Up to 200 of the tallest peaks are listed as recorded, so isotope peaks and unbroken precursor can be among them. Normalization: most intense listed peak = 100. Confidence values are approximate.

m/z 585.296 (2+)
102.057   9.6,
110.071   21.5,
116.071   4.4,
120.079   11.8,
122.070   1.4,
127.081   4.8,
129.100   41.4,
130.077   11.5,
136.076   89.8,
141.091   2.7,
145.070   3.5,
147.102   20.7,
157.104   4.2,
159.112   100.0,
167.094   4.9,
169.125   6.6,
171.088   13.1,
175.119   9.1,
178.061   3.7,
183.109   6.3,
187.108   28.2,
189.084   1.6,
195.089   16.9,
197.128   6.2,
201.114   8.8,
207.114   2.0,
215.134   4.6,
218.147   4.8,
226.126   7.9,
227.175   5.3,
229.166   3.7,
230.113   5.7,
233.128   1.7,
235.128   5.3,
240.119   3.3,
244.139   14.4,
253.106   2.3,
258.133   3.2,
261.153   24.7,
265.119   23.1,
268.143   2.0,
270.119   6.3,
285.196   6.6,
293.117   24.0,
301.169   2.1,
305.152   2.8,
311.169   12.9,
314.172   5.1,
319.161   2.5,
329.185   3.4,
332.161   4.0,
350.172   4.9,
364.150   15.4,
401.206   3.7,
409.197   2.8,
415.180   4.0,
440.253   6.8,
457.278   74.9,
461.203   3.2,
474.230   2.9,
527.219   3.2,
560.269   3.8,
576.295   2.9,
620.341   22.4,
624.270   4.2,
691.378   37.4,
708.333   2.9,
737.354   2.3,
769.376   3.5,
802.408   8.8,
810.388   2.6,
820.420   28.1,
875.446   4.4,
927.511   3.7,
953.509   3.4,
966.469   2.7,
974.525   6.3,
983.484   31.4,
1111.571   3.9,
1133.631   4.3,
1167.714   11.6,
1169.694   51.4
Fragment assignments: 136.08 = immonium Y; 159.11 = a2; 187.11 = b2; 197.13 = internal PV; 261.15 = y2; 311.17 = internal PVN; 332.16 = b3-H2O; 350.17 = b3; 364.15 = internal YEA; 440.25 = y4-NH3; 457.28 = y4; 461.20 = b4-H2O; 576.30 = precursor-H2O++; 620.34 = y5; 691.38 = y6; 802.41 = y7-H2O; 820.42 = y7; 983.48 = y8
Sequence: SVYEAYPVNK (99%)
Theoretical neutral mass: 1168.5764 Da | Explained intensity: 51% | Bond coverage: 6 of 9 | Cleavage: one end was not made by the enzyme | Order not fixed by the main ion series: S1-V2, P7-V8, N9-K10

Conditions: Proteolytic enzyme: trypsin.